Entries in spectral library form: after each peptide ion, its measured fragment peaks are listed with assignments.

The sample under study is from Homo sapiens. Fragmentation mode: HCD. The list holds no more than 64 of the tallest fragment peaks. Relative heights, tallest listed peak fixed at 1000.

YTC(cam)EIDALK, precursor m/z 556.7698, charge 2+
110.071 (166) | 112.087 (30) | 116.016 (32)
119.081 (47) | 120.081 (323) | 129.102 (230) [y1-H2O]
130.086 (135) [y1-NH3] | 133.043 (112) [immonium C(cam)] | 136.076 (1000) [immonium Y]
147.113 (242) [y1] | 155.093 (47) | 158.092 (32)
171.149 (40) | 175.119 (104) | 185.165 (33)
187.144 (108) | 192.102 (333) | 196.145 (34)
197.128 (30) | 201.123 (444) | 202.086 (38)
212.201 (31) | 217.134 (32) | 227.049 (32)
229.118 (157) | 233.129 (40) | 237.123 (252) [a2]
244.129 (32) | 249.099 (40) | 260.197 (82) [y2]
261.123 (47) | 261.155 (54) | 262.086 (76)
265.119 (64) [b2] | 266.125 (105) | 284.172 (32)
290.081 (125) | 298.139 (29) | 300.156 (33) [IDA internal]
331.233 (177) [y3] | 340.150 (49) | 361.198 (41)
369.176 (36) | 372.188 (32) | 379.209 (39)
391.128 (60) [TC(cam)E internal] | 403.164 (43) [C(cam)EI internal] | 407.138 (33) [b3-H2O]
411.187 (45) | 429.197 (53) [EIDA internal] | 446.259 (133) [y4]
476.144 (31) | 477.230 (113) | 518.193 (64) [C(cam)EID internal]
559.345 (126) [y5] | 589.227 (64) | 640.292 (56)
688.387 (111) [y6] | 690.274 (34) | 697.399 (36)
737.346 (172) | 848.418 (203) [y7] | 884.419 (86)
949.463 (110) [y8]
Estimated probability: 0.99

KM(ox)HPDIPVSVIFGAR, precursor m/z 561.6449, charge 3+
120.082 (81) [immonium F] | 129.104 (120) | 134.994 (39)
136.077 (55) | 147.114 (44) | 159.115 (70) [VS-CO internal]
169.135 (236) [PV-CO internal] | 173.076 (64) | 175.121 (134) [y1]
185.166 (62) [VI-CO internal] | 187.109 (48) [VS internal] | 197.130 (182) [PV internal]
208.978 (40) | 213.089 (123) [PD internal] | 213.162 (49) [VI internal]
266.151 (77) [PVS-H2O internal] | 277.179 (157) | 284.163 (95) [PVS internal]
303.180 (160) [y3] | 304.631 (77) [b5-NH3(2+)] | 313.144 (280) [b5(2+)]
326.174 (64) [PDI internal] | 351.090 (231) | 355.690 (72)
361.671 (180) | 365.220 (45) | 369.688 (94) [b6(2+)]
373.143 (132) | 383.233 (45) [PVSV internal] | 404.216 (78)
411.206 (44) | 413.200 (98) [b3] | 418.214 (279) [b7(2+)]
422.244 (60) | 433.224 (58) [y4-NH3] | 450.250 (535) [y4]
453.750 (59) | 456.295 (68) | 467.748 (68) [b8(2+)]
473.283 (116) [y9(2+)] | 502.259 (122) [b9-H2O(2+)] | 511.264 (80) [b9(2+)]
551.795 (60) [b10-H2O(2+)] | 553.351 (1000) | 563.335 (571) [y5]
604.328 (72) | 625.282 (155) [b5] | 631.326 (210)
662.404 (179) [y6] | 668.382 (39) | 674.369 (133) [b6-CH4SO]
710.367 (85) [a6] | 730.395 (293) | 738.367 (339) [b6]
745.279 (324) | 749.437 (862) [y7] | 815.483 (50)
843.481 (354) | 848.510 (205) [y8] | 942.557 (38)
945.560 (302) [y9] | 1003.515 (50) [b9-H2O] | 1021.519 (39) [b9]
1101.595 (42)
Estimated probability: 0.99

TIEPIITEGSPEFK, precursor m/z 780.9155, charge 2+
142.123 (21) | 147.114 (15) [y1] | 169.135 (10)
181.099 (11) | 183.150 (254) [PI-CO internal] | 187.145 (1000) [a2]
197.129 (11) [b2-H2O] | 199.109 (18) [EP-CO internal] | 199.181 (52)
211.145 (232) [PI internal] | 215.140 (476) [b2] | 227.104 (62) [EP internal]
276.172 (15) [y2-H2O] | 294.182 (203) [y2] | 310.217 (10)
322.176 (25) [IEP-H2O internal] | 324.231 (90) [PII internal] | 340.188 (27) [IEP internal]
344.183 (126) [b3] | 368.189 (13) | 374.171 (15) [PEF internal]
407.267 (134) | 425.279 (47) [PIIT internal] | 435.263 (51)
441.239 (39) [b4] | 453.270 (15) [IEPI internal] | 518.304 (23)
520.280 (298) [y4] | 536.313 (54) [b5-H2O] | 554.320 (59) [b5]
607.314 (76) [y5] | 609.328 (315) [y11(2+)] | 646.319 (14) [y6-H2O]
649.397 (13) [b6-H2O] | 664.333 (252) [y6] | 667.410 (15) [b6]
698.374 (18) | 775.370 (17) [y7-H2O] | 793.374 (193) [y7]
876.413 (18) [y8-H2O] | 894.424 (672) [y8] | 989.485 (13)
1007.509 (465) [y9] | 1120.589 (91) [y10] | 1199.635 (42) [y11-H2O]
1200.623 (19) [y11-NH3] | 1217.647 (683) [y11] | 1328.674 (52) [y12-H2O]
1329.694 (51) | 1346.692 (172) [y12]
Estimated probability: 0.99

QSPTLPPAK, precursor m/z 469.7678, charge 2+
110.071 (14) | 111.044 (23) | 126.055 (36)
129.054 (27) | 129.102 (80) [y1-H2O] | 130.086 (24) [y1-NH3]
136.075 (17) | 147.065 (19) | 147.112 (45) [y1]
170.091 (117) | 171.076 (123) | 171.112 (39) [PT-CO internal]
181.096 (28) [PT-H2O internal] | 188.102 (99) [a2] | 190.837 (13)
198.087 (211) [b2-H2O] | 199.071 (21) [b2-NH3] | 199.108 (42) [PT internal]
216.096 (114) [b2] | 218.149 (17) [y2] | 239.160 (14)
253.139 (89) | 266.148 (18) [PPA internal] | 278.839 (16)
284.160 (98) | 303.666 (22) | 315.203 (146) [y3]
335.230 (19) | 362.222 (382) [y7(2+)] | 369.172 (23)
379.158 (146) | 394.243 (85) [y4-H2O] | 397.170 (122) [b4-NH3]
412.254 (1000) [y4] | 452.247 (22) | 453.966 (25)
454.977 (28) | 460.762 (478) [prec-H2O(2+)] | 464.242 (32)
479.977 (101) | 480.966 (29) | 481.278 (27)
490.949 (58) | 491.257 (25) | 509.268 (93) [b5-H2O]
515.130 (27) | 525.337 (80) [y5] | 596.348 (25)
626.382 (107) [y6] | 723.438 (499) [y7]
Estimated probability: 0.99